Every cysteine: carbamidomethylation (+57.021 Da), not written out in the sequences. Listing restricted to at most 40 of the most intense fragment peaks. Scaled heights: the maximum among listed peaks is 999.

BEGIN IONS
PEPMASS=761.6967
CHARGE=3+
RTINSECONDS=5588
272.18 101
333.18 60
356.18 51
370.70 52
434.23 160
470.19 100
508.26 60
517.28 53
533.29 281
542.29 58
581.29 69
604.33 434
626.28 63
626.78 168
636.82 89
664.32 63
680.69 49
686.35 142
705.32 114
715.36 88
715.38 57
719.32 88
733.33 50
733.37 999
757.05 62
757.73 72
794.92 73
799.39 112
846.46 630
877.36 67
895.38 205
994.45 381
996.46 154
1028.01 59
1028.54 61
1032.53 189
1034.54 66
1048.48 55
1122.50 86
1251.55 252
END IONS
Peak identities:
* 434.23 = y4
* 533.29 = y5 +V
* 604.33 = y6 +A
* 733.37 = y7 +E
* 846.46 = y8 +I
* 1032.53 = y9 +W
* 581.29 = y10^2 +E
* 895.38 = b8
* 1251.55 = b11 +ARE
* 626.28 = b11^2
* 719.32 = b12^2 +W
* 715.36 = y7-18
* 508.26 = y9-17^2
* 686.35 = y12-17^2
* 877.36 = b8-18
* 470.19 = int. DPEQ
Suggested sequence: [-17.0265]-QDPEQDKAAREWIEAVTGEK
Match confidence: 90%
Modified residues: cyclisation to pyroglutamate on the N-terminus; Molecular formula: C98H151N27O36; Calculated monoisotopic mass: 2282.0815 Da; Precursor mass error: -5.8 ppm; Explained intensity: 64%; Cleavages seen: 8 of 19; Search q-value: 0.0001; From protein: Calponin-homology (CH) domain-containing protein (EDS130_LOCUS19563, A0A814NJ79)

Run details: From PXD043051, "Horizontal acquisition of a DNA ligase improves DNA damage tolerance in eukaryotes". The material is from Adineta vaga. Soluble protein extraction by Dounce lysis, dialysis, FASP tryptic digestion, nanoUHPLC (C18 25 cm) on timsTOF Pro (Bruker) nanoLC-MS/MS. Sample conditions: material: whole animal soluble protein extract. Proteins were cut into peptides with trypsin. The mass spectrometer used for acquisition was timsTOF Pro.